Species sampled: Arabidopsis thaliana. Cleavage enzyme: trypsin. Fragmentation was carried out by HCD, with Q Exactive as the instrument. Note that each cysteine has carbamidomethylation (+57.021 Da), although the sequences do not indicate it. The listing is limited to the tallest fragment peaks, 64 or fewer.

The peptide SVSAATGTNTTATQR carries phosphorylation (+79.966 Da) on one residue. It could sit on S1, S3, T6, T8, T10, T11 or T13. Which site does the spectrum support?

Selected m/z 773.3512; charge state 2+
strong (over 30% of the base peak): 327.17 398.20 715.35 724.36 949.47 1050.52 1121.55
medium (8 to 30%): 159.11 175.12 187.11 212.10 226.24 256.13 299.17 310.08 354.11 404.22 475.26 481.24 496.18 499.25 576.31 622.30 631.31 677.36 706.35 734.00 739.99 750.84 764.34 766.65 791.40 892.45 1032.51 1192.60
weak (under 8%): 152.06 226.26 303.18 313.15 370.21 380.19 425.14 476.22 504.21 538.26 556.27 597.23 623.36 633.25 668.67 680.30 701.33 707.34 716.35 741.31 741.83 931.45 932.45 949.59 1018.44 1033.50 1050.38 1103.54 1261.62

Looking at b2 at 187.11 and y13²⁺ at 680.30, the match is with S3, not with S1. y10 at 1050.52, y11 at 1121.55 and y12 at 1192.60 will fit S3 but will not fit T6. Supporting ion data: y9 at 949.47, y10 at 1050.52 and y11 at 1121.55. Fit: S3, not T8. SVS[Phospho]AATGTNTTATQR, with S3 as the site.

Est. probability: 0.99
Peaks accounted for: y1 175.12, y2 303.18, y3 404.22, y4 475.26, y5 576.31, y6 677.36, y7 791.40, y8 892.45, y9 949.47, y10 1050.52, y11 1121.55, y12 1192.60, y13²⁺ 680.30, b2 187.11, b3 354.11, b4 425.14, b5 496.18, b6 597.23, y9-H2O 931.45, y9-NH3 932.45, y10-H2O 1032.51, y11-H2O 1103.54, y13-H3PO4 1261.62, y13-H3PO4²⁺ 631.31, b3-H3PO4 256.13, b4-H3PO4 327.17, b5-H3PO4 398.20, b6-H3PO4 499.25, b7-H3PO4 556.27, a2 159.11, parent-H3PO4²⁺ 724.36, parent-H2O²⁺ 764.34, internal S[Phospho]AA 310.08